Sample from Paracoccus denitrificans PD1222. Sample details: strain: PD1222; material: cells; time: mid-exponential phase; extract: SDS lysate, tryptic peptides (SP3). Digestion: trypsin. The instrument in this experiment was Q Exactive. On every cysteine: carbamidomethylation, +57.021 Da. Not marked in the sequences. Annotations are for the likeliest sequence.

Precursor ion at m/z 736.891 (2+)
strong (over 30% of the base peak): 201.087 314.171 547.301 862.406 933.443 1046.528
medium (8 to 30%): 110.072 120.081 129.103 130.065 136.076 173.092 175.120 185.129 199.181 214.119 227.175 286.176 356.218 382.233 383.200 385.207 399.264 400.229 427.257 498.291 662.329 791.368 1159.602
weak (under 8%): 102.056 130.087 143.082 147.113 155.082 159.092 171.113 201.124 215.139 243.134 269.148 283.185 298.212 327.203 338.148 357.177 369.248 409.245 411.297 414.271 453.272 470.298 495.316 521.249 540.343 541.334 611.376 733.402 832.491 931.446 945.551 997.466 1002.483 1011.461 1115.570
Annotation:
933.443,y(9)
314.171,b(3)
201.087,b(2)
547.301,y(5)
862.406,y(8)
1046.528,y(10)
791.368,y(7)
427.257,b(4)
400.229,y(4)
227.175,int. LL
662.329,y(6)
175.120,y(1)
120.081,Imm-F
199.181,int. LL-CO
383.200,y(4)-NH3
399.264,a(4)
173.092,a(2)
286.176,a(3)
185.129,int. LA
1159.602,y(11)
385.207,int. LAAE
356.218,int. ELL
298.212,int. LLA
243.134,int. EL
102.056,Imm-E
611.376,b(6)
155.082,int. PG
215.139,int. EL-CO
411.297,int. LLLA
369.248,int. LLAA
409.245,b(4)-H2O
143.082,int. AA
540.343,b(5)
Shortlist:
#1 AELLLAAEDFPGAR | near certain, 99%
Chemical formula: C66H105N17O21 | Theoretical neutral mass: 1471.7671 Da | Backbone bonds with an ion: 10 of 13 | Observed mass: 1471.767 Da | Order not shown by the fragments: A1-E2, P11-A13